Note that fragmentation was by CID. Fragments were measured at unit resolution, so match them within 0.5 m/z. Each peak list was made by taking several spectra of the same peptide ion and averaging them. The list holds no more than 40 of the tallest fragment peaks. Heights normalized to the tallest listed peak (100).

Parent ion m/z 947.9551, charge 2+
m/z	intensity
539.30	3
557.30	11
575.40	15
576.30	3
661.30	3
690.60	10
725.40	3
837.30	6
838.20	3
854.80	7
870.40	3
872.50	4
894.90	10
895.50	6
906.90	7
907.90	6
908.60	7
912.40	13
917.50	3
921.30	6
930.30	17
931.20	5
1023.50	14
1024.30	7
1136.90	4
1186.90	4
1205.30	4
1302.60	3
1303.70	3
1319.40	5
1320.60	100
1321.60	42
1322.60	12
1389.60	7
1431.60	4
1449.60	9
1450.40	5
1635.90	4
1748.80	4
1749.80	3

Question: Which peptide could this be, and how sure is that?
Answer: ADTSAEPSLDAFNSTQIK
P(correct): 99%

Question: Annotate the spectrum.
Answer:
557.30	b6-H2O
575.40	b6
690.60	y6
725.40	y13^2+
837.30	y7
838.20	y7 isotope
854.80	y16^2+
872.50	b9
908.60	y8
912.40	y17^2+
1023.50	y9
1024.30	y9 isotope
1205.30	b12
1319.40	b13
1320.60	y12
1321.60	y12 isotope
1389.60	b14-NH3
1431.60	y13-H2O
1449.60	y13
1450.40	y13 isotope
1635.90	b16
1748.80	b17
1749.80	b17 isotope

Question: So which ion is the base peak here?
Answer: The ion y12 accounts for m/z 1320.60: the last 12 residues (PSLDAFNSTQIK), charge 1+.

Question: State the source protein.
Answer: RNA-binding post-transcriptional regulator cip1 (cip1, O42923), residues 164 to 181.

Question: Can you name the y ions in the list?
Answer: y6, y7, y8, y9, y12, y13, y16 and y17.